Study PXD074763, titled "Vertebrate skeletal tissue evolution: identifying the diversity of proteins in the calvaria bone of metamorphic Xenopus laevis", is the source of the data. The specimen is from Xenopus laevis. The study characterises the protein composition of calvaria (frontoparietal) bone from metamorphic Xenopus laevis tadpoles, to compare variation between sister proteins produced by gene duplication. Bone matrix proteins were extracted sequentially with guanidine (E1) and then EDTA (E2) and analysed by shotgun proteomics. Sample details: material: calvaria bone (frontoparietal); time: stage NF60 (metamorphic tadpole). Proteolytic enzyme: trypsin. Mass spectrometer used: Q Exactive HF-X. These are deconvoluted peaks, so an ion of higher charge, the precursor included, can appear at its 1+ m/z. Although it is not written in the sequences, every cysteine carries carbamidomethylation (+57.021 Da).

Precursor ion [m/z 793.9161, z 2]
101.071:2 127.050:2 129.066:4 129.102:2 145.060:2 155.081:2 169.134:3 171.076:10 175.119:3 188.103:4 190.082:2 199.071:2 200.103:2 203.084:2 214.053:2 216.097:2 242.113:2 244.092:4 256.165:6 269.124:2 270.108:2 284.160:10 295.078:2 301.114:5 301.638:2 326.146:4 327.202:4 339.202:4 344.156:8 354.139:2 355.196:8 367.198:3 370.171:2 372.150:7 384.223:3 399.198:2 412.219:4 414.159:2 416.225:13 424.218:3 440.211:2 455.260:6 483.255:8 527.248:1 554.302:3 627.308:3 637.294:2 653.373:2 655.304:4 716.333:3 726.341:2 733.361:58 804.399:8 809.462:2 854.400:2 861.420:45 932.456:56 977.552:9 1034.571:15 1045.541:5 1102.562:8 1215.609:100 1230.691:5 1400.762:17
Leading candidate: GEP(+15.99)GPVGPAGVVGPAGPR - tentative
Ions assigned: 175.119: y1, 554.302: y6, 653.373: y7, 809.462: y9, 977.552: y11, 1034.571: y12, 1230.691: y14, 1400.762: y16